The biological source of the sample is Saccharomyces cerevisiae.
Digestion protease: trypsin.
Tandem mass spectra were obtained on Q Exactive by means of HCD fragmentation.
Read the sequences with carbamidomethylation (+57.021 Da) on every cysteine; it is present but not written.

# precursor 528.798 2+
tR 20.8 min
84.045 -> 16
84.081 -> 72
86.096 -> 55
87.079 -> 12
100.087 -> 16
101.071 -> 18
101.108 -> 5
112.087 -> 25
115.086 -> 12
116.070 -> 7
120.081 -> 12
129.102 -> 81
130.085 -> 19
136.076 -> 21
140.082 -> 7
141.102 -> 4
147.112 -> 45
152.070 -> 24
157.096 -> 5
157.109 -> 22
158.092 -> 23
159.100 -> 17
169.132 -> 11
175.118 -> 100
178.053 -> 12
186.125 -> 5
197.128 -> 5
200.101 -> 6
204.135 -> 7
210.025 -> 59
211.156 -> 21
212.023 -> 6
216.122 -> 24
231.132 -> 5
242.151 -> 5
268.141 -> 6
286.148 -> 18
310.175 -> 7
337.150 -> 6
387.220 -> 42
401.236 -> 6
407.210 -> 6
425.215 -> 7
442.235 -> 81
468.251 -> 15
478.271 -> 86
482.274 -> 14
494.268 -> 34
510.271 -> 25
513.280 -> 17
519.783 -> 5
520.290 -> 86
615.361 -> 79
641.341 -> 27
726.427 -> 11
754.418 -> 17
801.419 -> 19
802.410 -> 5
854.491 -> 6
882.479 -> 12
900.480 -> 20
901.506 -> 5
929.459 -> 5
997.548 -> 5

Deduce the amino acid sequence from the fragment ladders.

The 2+ precursor ion, m/z 528.798, has neutral mass 1055.581 Da.

y ladder, starting at 19.018 for water plus a proton, read from the C-terminus:
y1 175.118: +156.100 = R
y(n) 615.361: +440.243 = a gap that this step does not resolve
y(n) 801.419: +186.058 = a gap (could be A + D, or E + G, in either order)
y(n) 900.480: +99.061 = V
MH+ exceeds the last y ion by 156.11, corresponding to R

b ions, from the N-terminus, starting at a proton (1.007):
b(n) 442.235: +441.228 = a gap that this step does not resolve
b(n) 513.280: +71.045 = A
b(n) 641.341: +128.061 = Q
b(n) 754.418: +113.077 = L/I
b(n) 882.479: +128.061 = Q
What is left from the last b ion to MH+ less water: 156.10 = R

What the steps support is RV[186.058 Da]AQLQR; they leave the rest open. Read L as L or I.

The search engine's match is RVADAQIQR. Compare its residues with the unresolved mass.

AD weighs 186.064, for the gap of 186.058.
Total: 1055.584 Da calculated, 1055.581 Da from the precursor.

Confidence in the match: 99%
What each peak is: 175.12: y1, 615.36: y5, 801.42: y7, 900.48: y8, 442.24: b4, 513.28: b5, 641.34: b6, 754.42: b7, 882.48: b8, 157.11: y1-H2O, 158.09: y1-NH3, 286.15: y2-NH3, 425.22: b4-NH3, 726.43: a7, 520.29: p-NH3^2, 84.05: imm. Q-NH3, 86.10: imm. L/I, 101.07: imm. Q, 112.09: imm. R-NH3